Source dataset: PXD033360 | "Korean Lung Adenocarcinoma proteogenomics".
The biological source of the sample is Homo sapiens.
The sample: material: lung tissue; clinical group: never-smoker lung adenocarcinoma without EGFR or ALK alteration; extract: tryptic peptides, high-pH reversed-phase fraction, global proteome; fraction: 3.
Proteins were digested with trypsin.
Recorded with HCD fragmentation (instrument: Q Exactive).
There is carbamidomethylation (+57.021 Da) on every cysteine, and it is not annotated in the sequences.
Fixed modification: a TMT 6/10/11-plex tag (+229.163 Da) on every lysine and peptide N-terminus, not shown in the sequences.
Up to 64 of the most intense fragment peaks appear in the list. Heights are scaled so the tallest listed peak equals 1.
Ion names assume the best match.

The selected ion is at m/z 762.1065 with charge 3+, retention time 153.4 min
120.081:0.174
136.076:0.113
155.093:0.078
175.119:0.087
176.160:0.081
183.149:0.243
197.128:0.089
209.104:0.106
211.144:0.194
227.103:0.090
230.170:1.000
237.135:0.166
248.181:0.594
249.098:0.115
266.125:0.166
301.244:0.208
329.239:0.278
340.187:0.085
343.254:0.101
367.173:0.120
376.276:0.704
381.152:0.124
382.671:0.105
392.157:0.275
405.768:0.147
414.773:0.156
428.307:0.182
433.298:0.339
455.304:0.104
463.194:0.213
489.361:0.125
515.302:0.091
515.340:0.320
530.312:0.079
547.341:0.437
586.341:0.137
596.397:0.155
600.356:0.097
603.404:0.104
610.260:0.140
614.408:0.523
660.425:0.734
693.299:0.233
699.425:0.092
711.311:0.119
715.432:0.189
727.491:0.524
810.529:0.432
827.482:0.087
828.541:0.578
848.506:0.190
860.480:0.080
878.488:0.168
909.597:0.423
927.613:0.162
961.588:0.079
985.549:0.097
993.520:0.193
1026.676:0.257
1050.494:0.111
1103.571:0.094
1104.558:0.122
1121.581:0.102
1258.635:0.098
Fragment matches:
376.276 y1 +K
433.298 y2 +G
547.341 y3 +N
660.425 y4 +L
878.488 y5 +W(+31.99)
993.520 y6 +D
1121.581 y7 +Q
1258.635 y8 +H
329.239 b1 +V
428.307 b2 +V
515.340 b3 +S
614.408 b4 +V
727.491 b5 +L
828.541 b6 +T
927.613 b7 +V
1026.676 b8 +V
530.312 y3-17
1103.571 y7-18
1104.558 y7-17
596.397 b4-18
810.529 b6-18
909.597 b7-18
860.480 b13-18^2
301.244 a1
237.135 internal VH
266.125 internal HQ
381.152 internal HQD
230.170 whole tag
Hits: {"VVSVLTVVHQDW(+31.99)LNGK": "90%"}
Modifications: dioxidation on W12; Error: -0.7 ppm; Matched intensity: 63%; Bond coverage: 15 of 15; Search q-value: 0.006; Protein's organism: Homo sapiens; Observed mass: 2283.298 Da; Order not fixed by the main ion series: none